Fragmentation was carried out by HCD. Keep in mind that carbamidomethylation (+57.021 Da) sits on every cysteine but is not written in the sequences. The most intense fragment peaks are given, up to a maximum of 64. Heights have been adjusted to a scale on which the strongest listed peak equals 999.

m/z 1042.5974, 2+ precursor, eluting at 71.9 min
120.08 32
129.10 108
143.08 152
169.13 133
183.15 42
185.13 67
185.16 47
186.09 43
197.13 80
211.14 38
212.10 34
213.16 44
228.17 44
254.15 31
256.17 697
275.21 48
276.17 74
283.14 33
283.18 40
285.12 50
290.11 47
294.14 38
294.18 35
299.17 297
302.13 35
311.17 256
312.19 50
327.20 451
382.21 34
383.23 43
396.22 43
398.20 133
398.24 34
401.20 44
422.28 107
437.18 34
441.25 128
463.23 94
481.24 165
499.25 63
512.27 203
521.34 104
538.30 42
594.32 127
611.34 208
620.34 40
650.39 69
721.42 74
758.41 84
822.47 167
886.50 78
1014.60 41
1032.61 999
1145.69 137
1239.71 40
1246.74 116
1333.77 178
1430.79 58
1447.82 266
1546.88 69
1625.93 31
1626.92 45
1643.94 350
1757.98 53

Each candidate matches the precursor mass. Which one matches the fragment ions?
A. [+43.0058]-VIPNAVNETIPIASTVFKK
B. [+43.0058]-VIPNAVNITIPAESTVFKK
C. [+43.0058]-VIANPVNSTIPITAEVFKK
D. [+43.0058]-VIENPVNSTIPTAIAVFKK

C fits best. The matched b and y ions number 9 for A, 10 for B, 19 for C and 6 for D.

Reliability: 0.99
Peak annotations:
120.08: Imm-F
129.10: y1-H2O
143.08: b1
169.13: int(PV-CO)
183.15: int(IP-CO)
185.13: int(IA)
186.09: int(AN)
197.13: int(PV)
211.14: int(IP)
212.10: int(NP)
228.17: a2
256.17: b2
275.21: y2
276.17: int(FK)
283.14: int(ANP)
294.18: int(TIP-H2O)
299.17: int(IAN)
302.13: int(TAE)
311.17: int(NPV)
312.19: int(TIP)
327.20: b3
382.21: int(ANPV)
383.23: int(PITA)
396.22: int(IANP)
398.20: int(PVNS)
401.20: int(TAEV)
422.28: y3
441.25: b4
499.25: int(PVNST)
512.27: int(PITAE)
521.34: y4
538.30: b5
611.34: int(PITAEV)
620.34: b6-NH3
650.39: y5
721.42: y6
822.47: y7
1014.60: y9-H2O
1032.61: y9
1145.69: y10
1246.74: y11
1333.77: y12
1430.79: y13-NH3
1447.82: y13
1546.88: y14
1625.93: y15-H2O
1626.92: y15-NH3
1643.94: y15
1757.98: y16